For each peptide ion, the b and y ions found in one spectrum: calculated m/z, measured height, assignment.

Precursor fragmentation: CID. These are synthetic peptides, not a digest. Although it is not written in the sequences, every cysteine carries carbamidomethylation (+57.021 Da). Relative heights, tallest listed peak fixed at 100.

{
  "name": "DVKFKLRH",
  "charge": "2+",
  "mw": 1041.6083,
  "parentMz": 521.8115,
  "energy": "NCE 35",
  "mass": [156.077, 215.103, 277.182, 312.178, 343.198, 350.716, 366.226, 414.764, 425.262, 444.277, 464.298, 490.266, 553.357, 618.361, 700.425, 731.445, 828.520, 887.546, 927.589],
  "abundance": [15, 5, 1, 8, 5, 4, 1, 67, 24, 25, 100, 40, 40, 6, 87, 5, 14, 42, 1],
  "ion": ["y1", "b2", "y4++", "y2", "b3", "y5++", "b6++", "y6++", "y3", "b7++", "y7++", "b4", "y4", "b5", "y5", "b6", "y6", "b7", "y7"]
}

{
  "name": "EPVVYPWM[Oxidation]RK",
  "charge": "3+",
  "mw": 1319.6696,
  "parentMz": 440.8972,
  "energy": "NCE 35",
  "mass": [147.113, 152.111, 225.628, 227.103, 303.214, 318.668, 326.171, 367.194, 425.239, 448.726, 498.260, 547.794, 587.789, 588.303, 596.321, 636.329, 685.356, 733.381, 896.445],
  "abundance": [1, 1, 1, 1, 1, 1, 1, 11, 1, 100, 31, 28, 1, 1, 1, 1, 1, 1, 1],
  "ion": ["y1", "y2++", "y3++", "b2", "y2", "y4++", "b3", "y5++", "b4", "y6++", "y7++", "y8++", "b9++", "b5", "y9++", "y4", "b6", "y5", "y6"]
}

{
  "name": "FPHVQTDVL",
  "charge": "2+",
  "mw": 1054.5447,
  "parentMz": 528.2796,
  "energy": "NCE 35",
  "mass": [231.170, 241.132, 245.128, 305.161, 346.197, 355.685, 382.187, 406.219, 413.198, 447.245, 454.745, 462.732, 481.256, 575.304, 609.314, 674.372, 710.362, 811.431, 825.389, 908.484, 924.457],
  "abundance": [9, 1, 1, 1, 1, 1, 3, 1, 17, 7, 28, 100, 5, 3, 15, 1, 6, 2, 30, 1, 85],
  "ion": ["y2", "b4++", "b2", "b5++", "y3", "b6++", "b3", "y7++", "b7++", "y4", "y8++", "b8++", "b4", "y5", "b5", "y6", "b6", "y7", "b7", "y8", "b8"]
}

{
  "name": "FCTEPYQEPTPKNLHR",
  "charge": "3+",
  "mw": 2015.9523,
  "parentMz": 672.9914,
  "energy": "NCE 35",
  "mass": [213.135, 270.156, 308.106, 312.178, 334.204, 382.730, 409.154, 425.262, 433.254, 481.780, 538.197, 539.305, 546.301, 610.331, 635.249, 667.400, 691.862, 739.835, 740.389, 764.453, 798.313, 804.910, 853.398, 855.434, 865.500, 921.928, 926.371, 935.449, 962.553, 1055.414, 1091.596, 1152.467, 1219.654, 1253.514, 1350.567, 1382.718, 1479.770],
  "abundance": [1, 1, 8, 1, 1, 1, 2, 1, 1, 3, 6, 2, 2, 3, 1, 1, 1, 1, 46, 1, 1, 17, 1, 100, 1, 2, 1, 3, 1, 1, 1, 1, 1, 1, 1, 1, 1],
  "ion": ["y3++", "y4++", "b2", "y2", "y5++", "y6++", "b3", "y3", "y7++", "y8++", "b4", "y4", "y9++", "y10++", "b5", "y5", "y11++", "b12++", "y12++", "y6", "b6", "y13++", "b14++", "y14++", "y7", "b15++", "b7", "y15++", "y8", "b8", "y9", "b9", "y10", "b10", "b11", "y11", "y12"]
}